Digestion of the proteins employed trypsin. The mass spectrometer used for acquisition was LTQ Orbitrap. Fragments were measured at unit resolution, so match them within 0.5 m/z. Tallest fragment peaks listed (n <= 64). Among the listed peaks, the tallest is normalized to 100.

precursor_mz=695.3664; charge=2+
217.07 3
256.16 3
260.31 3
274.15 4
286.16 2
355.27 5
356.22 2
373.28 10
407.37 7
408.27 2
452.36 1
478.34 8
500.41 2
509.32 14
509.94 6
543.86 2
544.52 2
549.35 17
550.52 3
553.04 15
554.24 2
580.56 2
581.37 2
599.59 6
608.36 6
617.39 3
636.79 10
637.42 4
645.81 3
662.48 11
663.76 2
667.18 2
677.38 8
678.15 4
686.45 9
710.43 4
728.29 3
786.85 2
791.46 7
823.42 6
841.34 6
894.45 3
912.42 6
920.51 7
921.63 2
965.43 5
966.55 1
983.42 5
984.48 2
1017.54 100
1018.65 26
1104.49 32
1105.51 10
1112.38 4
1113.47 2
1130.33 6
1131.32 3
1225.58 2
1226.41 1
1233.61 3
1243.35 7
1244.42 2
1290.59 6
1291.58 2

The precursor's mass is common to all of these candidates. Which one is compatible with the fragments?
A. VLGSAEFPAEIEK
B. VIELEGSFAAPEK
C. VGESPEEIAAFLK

(C)
b and y ion matches: 4 for A, 7 for B and 24 for C.

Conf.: firm
Assignments:
y2	260.31
b3	286.16
b4-H2O	355.27
b4	373.28
y3	407.37
y3 isotope	408.27
y4	478.34
y9++	509.32
y5	549.35
y5 isotope	550.52
y10++	553.04
y11++	617.39
y12-H2O++	636.79
y12++	645.81
y6	662.48
p-H2O++	686.45
b7-H2O	710.43
b7	728.29
y7	791.46
b8-H2O	823.42
b8	841.34
b9-H2O	894.45
b9	912.42
y8	920.51
y8 isotope	921.63
b10-H2O	965.43
b10-H2O isotope	966.55
b10	983.42
b10 isotope	984.48
y9	1017.54
y9 isotope	1018.65
y10	1104.49
y10 isotope	1105.51
b11-H2O	1112.38
b11-H2O isotope	1113.47
b11	1130.33
b11 isotope	1131.32
b12-H2O	1225.58
b12-H2O isotope	1226.41
y11	1233.61
y12	1290.59
y12 isotope	1291.58